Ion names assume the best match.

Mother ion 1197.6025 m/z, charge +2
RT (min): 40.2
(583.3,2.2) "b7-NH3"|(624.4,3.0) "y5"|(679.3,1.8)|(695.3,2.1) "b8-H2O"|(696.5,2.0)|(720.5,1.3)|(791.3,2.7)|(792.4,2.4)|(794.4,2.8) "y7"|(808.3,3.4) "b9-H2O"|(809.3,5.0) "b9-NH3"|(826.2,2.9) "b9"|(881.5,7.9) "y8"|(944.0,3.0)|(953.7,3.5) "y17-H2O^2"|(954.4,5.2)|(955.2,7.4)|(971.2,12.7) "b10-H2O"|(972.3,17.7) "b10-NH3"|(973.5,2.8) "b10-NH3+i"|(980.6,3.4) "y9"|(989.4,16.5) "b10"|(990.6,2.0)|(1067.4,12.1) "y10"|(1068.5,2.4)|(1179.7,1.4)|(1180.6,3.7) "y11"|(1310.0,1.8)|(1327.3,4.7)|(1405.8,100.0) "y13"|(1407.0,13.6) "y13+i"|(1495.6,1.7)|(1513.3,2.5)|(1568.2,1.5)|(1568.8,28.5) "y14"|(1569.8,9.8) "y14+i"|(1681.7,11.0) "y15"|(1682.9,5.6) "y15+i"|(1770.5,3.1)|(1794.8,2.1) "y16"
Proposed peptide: AGGNGNEILYPQISVSGLGNYDR (highly likely)
Mods: none
Chemical formula: C103H160N30O36
Calculated monoisotopic mass: 2393.1612 Da
Mass error: +12.2 ppm
Share of listed intensity explained: 85%
Cleavages seen: 10 of 22
From protein: Capsid protein (CLNEO_07230, A0A136WGA8)

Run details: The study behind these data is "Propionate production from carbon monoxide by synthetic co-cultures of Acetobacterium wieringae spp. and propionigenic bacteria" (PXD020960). Organisms in this study: Acetobacterium wieringae and Anaerotignum neopropionicum DSM 3847. Sample details: strain: Acetobacterium wieringae strain JM + Anaerotignum neopropionicum DSM 3847; material: cell pellet; treatment: carbon monoxide with 20 mM acetate; medium: basal medium with 1 mM formate, 0.1 g/L yeast extract, 20 mM acetate, CO/N2/CO2 (50:30:20) headspace; time: day 15; extract: SDS lysate, in-gel trypsin digest; fraction: gel slice 3. The proteins had been digested by trypsin. Instrument: LTQ Orbitrap, CID. Fragments were measured at unit resolution, so match them within 0.5 m/z.